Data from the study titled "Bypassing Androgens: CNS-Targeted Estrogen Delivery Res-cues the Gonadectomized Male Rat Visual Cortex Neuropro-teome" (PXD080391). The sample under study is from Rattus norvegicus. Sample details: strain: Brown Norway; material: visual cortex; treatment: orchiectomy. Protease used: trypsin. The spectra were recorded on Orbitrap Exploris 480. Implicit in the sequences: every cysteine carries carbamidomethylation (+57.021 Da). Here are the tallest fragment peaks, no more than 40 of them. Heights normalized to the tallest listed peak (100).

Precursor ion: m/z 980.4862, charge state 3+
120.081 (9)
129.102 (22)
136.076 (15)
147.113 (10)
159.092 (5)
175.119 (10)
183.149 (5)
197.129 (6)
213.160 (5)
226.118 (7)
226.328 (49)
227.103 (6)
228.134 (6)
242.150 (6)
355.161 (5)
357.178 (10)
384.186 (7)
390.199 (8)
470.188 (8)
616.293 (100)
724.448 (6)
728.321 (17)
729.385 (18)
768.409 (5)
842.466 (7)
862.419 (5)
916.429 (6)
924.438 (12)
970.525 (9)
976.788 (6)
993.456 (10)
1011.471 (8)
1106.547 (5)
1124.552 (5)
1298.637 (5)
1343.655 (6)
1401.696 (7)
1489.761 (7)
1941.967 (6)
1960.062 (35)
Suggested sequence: SPQAQDTPVSIAGGQTGCTIQLLPEQDK
Estimated probability: 0.90
Lower-ranked matches: n/a
Modifications: only the fixed ones | Chemical formula: C123H203N35O46S | Explained intensity: 58% | Observed mass: 2938.437 Da | Residues the ladder does not order: S1-A4, Q5-T7, P8-V9, A12-T16, G17-I20, P24-E25, Q26-D27
Annotation:
y5 616.293
y1-H2O 129.102
y6 729.385
b7 728.321
b9 924.438
y1 147.113
b10-H2O 993.456
y8 970.525
b10 1011.471
y3 390.199
PEQD internal 470.188
y12 1401.696
PQ internal 226.118
b4 384.186
y7 842.466
IQ internal 242.150
PV internal 197.129
PE internal 227.103
PEQ internal 355.161
y21++ 1106.547
b11 1124.552